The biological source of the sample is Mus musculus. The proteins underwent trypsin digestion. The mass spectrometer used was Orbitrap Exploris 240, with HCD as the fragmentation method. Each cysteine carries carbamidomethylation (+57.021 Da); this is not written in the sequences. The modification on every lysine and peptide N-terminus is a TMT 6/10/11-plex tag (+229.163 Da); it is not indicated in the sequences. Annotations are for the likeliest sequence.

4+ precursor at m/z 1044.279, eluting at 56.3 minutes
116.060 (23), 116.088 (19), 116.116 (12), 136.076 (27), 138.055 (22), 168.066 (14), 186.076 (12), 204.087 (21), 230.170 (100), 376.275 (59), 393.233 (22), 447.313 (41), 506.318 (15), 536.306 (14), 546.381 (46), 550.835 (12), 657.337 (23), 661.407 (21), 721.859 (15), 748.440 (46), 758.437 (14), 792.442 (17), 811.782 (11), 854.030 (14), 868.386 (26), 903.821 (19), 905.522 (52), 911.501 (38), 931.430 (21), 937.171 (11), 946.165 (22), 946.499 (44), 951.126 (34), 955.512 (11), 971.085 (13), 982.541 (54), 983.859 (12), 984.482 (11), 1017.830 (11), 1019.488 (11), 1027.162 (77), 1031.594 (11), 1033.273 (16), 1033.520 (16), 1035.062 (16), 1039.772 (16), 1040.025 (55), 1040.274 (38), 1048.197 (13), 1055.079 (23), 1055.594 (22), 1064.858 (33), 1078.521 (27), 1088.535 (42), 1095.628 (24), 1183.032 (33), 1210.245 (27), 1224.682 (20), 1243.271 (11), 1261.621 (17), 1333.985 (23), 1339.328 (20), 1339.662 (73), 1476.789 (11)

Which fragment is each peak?
136.076: imm. Y | 230.170: cleaved tag | 376.275: y1 | 393.233: b1 | 447.313: y2 | 506.318: b2 | 546.381: y3 | 657.337: b9(2+) | 661.407: y4 | 721.859: b10(2+) | 748.440: y5 | 792.442: b5 | 905.522: y12(2+) | 911.501: y6 | 951.126: b20(3+) | 955.512: b6 | 982.541: y7 | 1027.162: b22(3+) | 1039.772: p-H2O(4+) | 1040.025: p-NH3(4+) | 1040.274: p-NH3(4+) iso1 | 1055.079: y15(2+) | 1064.858: b23(3+) | 1088.535: b24(3+) | 1095.628: y8 | 1183.032: b18(2+) | 1210.245: b27(3+) | 1243.271: b28(3+)

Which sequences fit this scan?
YLTNAYSRDEFTNTCPSDKEVEIAYSDVAK
Posterior probability: 99%

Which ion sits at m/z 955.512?
The m/z 955.512 peak is b6, meaning the first 6 residues (YLTNAY), charge 1+.

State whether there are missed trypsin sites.
Count: 2. Location: after R8 and K19.

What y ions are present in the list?
y1, y2, y3, y4, y5, y6, y7, y8, y12 and y15.